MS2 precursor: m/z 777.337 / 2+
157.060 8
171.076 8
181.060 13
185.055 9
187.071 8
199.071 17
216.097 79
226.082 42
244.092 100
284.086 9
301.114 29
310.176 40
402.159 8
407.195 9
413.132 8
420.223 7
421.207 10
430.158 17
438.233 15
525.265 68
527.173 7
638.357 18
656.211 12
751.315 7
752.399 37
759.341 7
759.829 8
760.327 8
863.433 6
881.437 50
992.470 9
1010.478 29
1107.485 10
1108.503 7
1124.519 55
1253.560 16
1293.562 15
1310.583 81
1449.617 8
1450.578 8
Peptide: NEGENEENLSQYK, probability 0.99
Modifications: none
Chemical formula: C63H96N18O28
Matched intensity: 87%
Residues whose order the peaks leave open: N1-E2, Y12-K13
Marked peaks: internal EG = 187.071 | a2+ = 216.097 | b2-H2O+ = 226.082 | b2+ = 244.092 | b3-NH3+ = 284.086 | b3+ = 301.114 | y2+ = 310.176 | a4+ = 402.159 | b4-NH3+ = 413.132 | y3-H2O+ = 420.223 | y3-NH3+ = 421.207 | b4+ = 430.158 | y3+ = 438.233 | y4+ = 525.265 | b5-NH3+ = 527.173 | y5+ = 638.357 | b6-NH3+ = 656.211 | y6+ = 752.399 | y7-H2O+ = 863.433 | y7+ = 881.437 | y8-H2O+ = 992.470 | y8+ = 1010.478 | y9-NH3+ = 1107.485 | y9+ = 1124.519 | y10+ = 1253.560 | y11-NH3+ = 1293.562 | y11+ = 1310.583

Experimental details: The sample originates from Cricetulus griseus. Sample details: strain: CHO-K1 (monoclonal antibody producing); material: cells; medium: SFM-II; treatment: 37 °C (no shift). The peptides come from proteins digested with trypsin. Spectra were acquired by HCD fragmentation; the instrument was Orbitrap Eclipse.